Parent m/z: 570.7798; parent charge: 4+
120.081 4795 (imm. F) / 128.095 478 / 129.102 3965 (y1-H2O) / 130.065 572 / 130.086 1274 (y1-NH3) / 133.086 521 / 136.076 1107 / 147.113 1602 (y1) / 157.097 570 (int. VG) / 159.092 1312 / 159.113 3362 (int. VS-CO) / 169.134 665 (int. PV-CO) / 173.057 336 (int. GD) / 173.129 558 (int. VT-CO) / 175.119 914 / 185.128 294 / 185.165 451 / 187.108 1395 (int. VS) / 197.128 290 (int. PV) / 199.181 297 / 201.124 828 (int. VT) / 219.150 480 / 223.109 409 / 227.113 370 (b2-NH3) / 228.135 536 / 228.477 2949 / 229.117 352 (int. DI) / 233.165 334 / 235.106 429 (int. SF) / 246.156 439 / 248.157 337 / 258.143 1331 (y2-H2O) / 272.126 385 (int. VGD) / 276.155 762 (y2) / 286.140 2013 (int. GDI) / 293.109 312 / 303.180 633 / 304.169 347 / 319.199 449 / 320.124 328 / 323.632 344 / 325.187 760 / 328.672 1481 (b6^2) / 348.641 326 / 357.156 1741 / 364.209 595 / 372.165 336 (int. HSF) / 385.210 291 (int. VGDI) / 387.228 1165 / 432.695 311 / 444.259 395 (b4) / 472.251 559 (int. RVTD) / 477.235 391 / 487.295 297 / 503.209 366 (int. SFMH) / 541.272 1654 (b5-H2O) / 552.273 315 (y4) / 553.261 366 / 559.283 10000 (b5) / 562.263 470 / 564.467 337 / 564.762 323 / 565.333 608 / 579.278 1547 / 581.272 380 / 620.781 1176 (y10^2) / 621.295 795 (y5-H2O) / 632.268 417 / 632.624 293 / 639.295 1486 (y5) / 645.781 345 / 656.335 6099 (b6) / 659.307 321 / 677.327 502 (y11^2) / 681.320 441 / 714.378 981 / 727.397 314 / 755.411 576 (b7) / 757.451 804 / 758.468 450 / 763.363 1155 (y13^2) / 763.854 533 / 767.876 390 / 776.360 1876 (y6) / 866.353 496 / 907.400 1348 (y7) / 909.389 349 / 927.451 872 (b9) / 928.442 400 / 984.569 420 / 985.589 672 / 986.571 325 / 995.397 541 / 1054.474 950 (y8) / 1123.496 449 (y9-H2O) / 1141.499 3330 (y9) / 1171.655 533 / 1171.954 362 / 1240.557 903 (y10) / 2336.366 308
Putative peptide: SRVTDPVGDIVSFMHSFEEK, probability 0.99
PTMs: none
Elemental formula: C100H154N26O33S
Intensity explained: 65%
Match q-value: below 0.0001
Source protein: FAS-associated factor 2 (FAF2, Q96CS3)
Position in protein: 127-146
Neutral mass: 2279.090 Da

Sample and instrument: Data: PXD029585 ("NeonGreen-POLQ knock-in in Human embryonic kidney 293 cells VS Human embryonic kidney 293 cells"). The sample was obtained from Homo sapiens. Nuclear extracts (5 mg) immunoprecipitated with mNeonGreen-Trap magnetic agarose beads, on-bead trypsin/LysC digestion, C18 StageTip desalting; label-free nanoLC-MS/MS on Orbitrap Exploris 480. Recorded for this sample: strain: HEK-293T; material: nuclear extract; extract: mNeonGreen-Trap immunoprecipitation. Cleaved with trypsin. Acquisition: HCD on Orbitrap Exploris 480.